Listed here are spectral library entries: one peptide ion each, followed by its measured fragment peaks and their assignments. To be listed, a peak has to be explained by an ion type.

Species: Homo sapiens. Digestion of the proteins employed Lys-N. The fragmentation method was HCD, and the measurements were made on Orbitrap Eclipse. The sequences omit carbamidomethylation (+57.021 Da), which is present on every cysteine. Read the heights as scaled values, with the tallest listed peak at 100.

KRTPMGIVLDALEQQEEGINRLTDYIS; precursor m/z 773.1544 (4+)
136.075; 100 [immonium Y]
219.134; 9 [y_2]
233.149; 9 [b_4-H2O^2]
240.097; 8 [int(EQ-H2O)]
258.109; 9 [int(EQ)]
392.730; 8 [b_7^2]
442.261; 12 [b_8^2]
556.315; 27 [b_10^2]
591.836; 43 [b_11^2]
648.377; 35 [b_12^2]
696.342; 11 [y_12-H2O^2]
712.901; 38 [b_13^2]
768.403; 21 [b_14-NH3^2]
776.929; 23 [b_14^2]
784.449; 18 [b_7]
793.756; 11 [b_21^3]
840.961; 20 [b_15^2]
883.514; 14 [b_8]
903.477; 22 [b_24^3]
905.490; 28 [b_16^2]
961.487; 25 [b_17-NH3^2]
970.003; 10 [b_17^2]
981.498; 12 [y_8]
998.525; 14 [b_18^2]
1111.619; 14 [b_10]
1295.746; 11 [b_12]
1354.707; 25 [b_24^2]
Reliability: 99%

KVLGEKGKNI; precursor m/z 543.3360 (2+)
200.175; 4 [a_2]
210.160; 5 [b_2-H2O]
211.144; 6 [b_2-NH3]
228.170; 14 [b_2]
229.118; 8 [y_2-NH3]
246.145; 14 [y_2]
300.155; 3 [int(LGE)]
313.260; 4 [a_3]
314.220; 4 [int(KGK)]
315.165; 3 [int(GEK)]
323.243; 4 [b_3-H2O]
341.254; 8 [b_3]
420.768; 12 [b_8^2]
429.757; 10 [y_8^2]
431.261; 8 [y_4]
468.786; 7 [b_9-H2O^2]
469.277; 13 [b_9-NH3^2]
477.789; 17 [b_9^2]
527.316; 6 [b_5]
534.335; 13 [prec-H2O^2]
534.823; 32 [prec-NH3^2]
559.357; 14 [y_5]
655.412; 9 [b_6]
688.393; 5 [y_6]
712.432; 10 [b_7]
727.408; 14 [y_7-H2O]
728.400; 11 [y_7-NH3]
745.419; 44 [y_7]
841.480; 16 [y_8-NH3]
858.502; 100 [y_8]
940.544; 7 [y_9-NH3]
957.574; 31 [y_9]
Reliability: 99%

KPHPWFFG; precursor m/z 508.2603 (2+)
120.081; 100 [immonium F]
159.092; 5 [immonium W]
223.107; 18 [y_2]
226.155; 14 [b_2]
235.119; 9 [int(PH)]
256.143; 6 [int(PW-CO)]
284.138; 13 [int(PW)]
323.673; 5 [b_5^2]
345.205; 8 [b_3-H2O]
363.215; 10 [b_3]
646.339; 6 [b_5]
775.404; 10 [b_6-H2O]
793.415; 10 [b_6]
Reliability: 95%